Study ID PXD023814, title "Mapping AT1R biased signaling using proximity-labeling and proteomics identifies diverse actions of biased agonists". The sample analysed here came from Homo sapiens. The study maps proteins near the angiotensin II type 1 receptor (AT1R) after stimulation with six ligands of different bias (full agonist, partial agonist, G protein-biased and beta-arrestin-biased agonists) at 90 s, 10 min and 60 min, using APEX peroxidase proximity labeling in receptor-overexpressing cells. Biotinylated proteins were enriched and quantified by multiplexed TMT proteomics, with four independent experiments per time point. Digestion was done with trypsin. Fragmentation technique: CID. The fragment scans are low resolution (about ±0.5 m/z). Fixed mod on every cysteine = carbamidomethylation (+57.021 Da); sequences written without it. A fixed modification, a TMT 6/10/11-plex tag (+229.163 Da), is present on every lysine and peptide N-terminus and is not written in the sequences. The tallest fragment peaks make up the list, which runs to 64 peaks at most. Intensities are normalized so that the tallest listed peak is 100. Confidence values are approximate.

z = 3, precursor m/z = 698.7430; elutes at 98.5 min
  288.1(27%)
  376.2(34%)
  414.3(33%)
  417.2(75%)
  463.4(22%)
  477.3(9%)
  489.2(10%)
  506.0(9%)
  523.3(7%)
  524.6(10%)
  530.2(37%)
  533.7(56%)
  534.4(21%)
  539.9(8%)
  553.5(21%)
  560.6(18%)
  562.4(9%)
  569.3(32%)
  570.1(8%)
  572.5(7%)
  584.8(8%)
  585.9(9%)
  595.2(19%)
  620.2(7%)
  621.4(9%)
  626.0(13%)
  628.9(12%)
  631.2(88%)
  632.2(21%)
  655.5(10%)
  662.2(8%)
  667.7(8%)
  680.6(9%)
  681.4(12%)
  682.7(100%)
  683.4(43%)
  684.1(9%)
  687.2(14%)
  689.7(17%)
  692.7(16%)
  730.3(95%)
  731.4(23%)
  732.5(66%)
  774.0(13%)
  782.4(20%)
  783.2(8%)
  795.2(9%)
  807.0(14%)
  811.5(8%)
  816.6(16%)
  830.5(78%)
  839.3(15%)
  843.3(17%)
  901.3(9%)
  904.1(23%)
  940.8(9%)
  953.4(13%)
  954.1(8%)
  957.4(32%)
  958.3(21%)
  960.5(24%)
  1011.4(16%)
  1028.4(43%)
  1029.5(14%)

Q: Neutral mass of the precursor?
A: The calculation (m/z − 1.00728) × 3 returns 2093.207 Da.

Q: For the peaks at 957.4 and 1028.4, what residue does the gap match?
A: The spacing comes out at 71.0. That corresponds to alanine (A), residue mass 71.0.

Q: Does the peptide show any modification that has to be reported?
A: No, none.

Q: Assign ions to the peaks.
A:
y2 288.1
y3 417.2
y4 530.2
y5 631.2
y6 730.3
y8 957.4
y9 1028.4
b2 414.3
b6 782.4
b8 953.4
b9++ 533.7
b10++ 569.3
b12++ 682.7
b13++ 732.5
b16++ 904.1
b17++ 960.5
y9-NH3 1011.4
b14-H2O++ 774.0
b15-H2O++ 830.5
b7 or b15++ 839.3
precursor-H2O+++ 692.7
y5 M+1 632.2
y6 M+1 731.4
b6 M+1 783.2
y8 M+1 958.3
y9 M+1 1029.5

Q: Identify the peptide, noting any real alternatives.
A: ALPGDVGNLANLVTLELR
Probability correct: 99%

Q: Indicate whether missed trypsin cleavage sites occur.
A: It has none.

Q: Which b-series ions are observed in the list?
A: b2, b6, b8, b9, b10, b12, b13, b16 and b17.